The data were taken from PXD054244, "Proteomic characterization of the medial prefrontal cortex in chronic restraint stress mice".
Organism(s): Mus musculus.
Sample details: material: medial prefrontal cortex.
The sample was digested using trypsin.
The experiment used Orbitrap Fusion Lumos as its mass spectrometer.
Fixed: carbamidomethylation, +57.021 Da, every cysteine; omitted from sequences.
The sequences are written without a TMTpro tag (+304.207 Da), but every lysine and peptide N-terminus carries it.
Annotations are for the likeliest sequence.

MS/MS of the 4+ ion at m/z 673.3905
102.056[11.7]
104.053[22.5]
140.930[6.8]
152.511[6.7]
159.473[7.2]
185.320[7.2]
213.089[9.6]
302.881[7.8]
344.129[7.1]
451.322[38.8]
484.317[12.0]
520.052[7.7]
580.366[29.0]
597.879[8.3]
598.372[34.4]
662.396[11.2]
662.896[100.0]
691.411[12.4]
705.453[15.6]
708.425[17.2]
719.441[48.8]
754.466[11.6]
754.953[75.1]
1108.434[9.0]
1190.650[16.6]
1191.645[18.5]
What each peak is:
y1 +K 451.322
y2 +E 580.366
y3 +Q 708.425
b3(2+) +KVM 484.317
b5(2+) +LD 598.372
b6(2+) +E 662.896
b7(2+) +L 719.441
b8(2+) +A 754.953
imm. E 102.056
imm. M 104.053
Peptide matches:
#1 KVMLDELAMETLQEK [high, 99%]
Calculated monoisotopic mass: 2689.5216 Da | Precursor mass error: +4.2 ppm | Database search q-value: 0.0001 | From protein: GRIP1-associated protein 1 (Gripap1, Q8VD04)